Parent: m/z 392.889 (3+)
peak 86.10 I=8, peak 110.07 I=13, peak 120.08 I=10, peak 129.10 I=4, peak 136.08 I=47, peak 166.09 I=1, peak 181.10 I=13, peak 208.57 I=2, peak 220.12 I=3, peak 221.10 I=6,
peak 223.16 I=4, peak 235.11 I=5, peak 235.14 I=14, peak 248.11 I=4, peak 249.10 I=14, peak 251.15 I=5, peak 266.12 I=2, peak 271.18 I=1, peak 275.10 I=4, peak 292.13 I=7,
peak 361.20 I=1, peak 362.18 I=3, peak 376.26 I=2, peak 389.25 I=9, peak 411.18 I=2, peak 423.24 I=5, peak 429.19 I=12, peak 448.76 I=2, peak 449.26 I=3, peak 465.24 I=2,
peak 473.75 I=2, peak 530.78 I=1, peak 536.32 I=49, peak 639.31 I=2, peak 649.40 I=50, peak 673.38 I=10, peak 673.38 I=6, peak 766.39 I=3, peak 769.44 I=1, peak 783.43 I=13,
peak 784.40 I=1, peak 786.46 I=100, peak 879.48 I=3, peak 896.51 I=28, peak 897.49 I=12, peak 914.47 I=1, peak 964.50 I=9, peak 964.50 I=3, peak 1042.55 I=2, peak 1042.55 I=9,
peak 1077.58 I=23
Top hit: VYQHLFTRI [confident]
Modifications: none | Calculated mass: 1175.6451 Da | Matched intensity: 75% | Cleavages seen: 5 of 8 | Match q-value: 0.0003 | Source protein: AP-5 complex subunit zeta-1 (AP5Z1, O43299) | Location: 388-396 | Taxon: Homo sapiens | Order not shown by the fragments: Y2-Q3, T7-I9
Explained peaks: y3 (389.25) | y4 (536.32) | y5 (649.40) | y6 (786.46) | y8 (1077.58) | y2-NH3 (271.18) | y6-NH3 (769.44) | y7-H2O (896.51) | y7-NH3 (897.49) | y7-H2O²⁺ (448.76) | y7-NH3²⁺ (449.26) | y8-NH3²⁺ (530.78) | a2 (235.14) | int HL-CO (223.16) | int HL (251.15) | int QH (266.12) | int YQ (292.13) | int YQH (429.19) | imm(L/I) (86.10) | imm(H) (110.07) | imm(F) (120.08) | imm(Y) (136.08)

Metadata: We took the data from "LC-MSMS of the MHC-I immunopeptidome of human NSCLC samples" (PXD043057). Organism(s): Homo sapiens. Recorded for this sample: material: lung tumor tissue; clinical group: non-small cell lung carcinoma; extract: MHC class I immunoprecipitation (W6/32), eluted peptides. Prep note: protease digestion skipped. Mass spectrometer: orbitrap.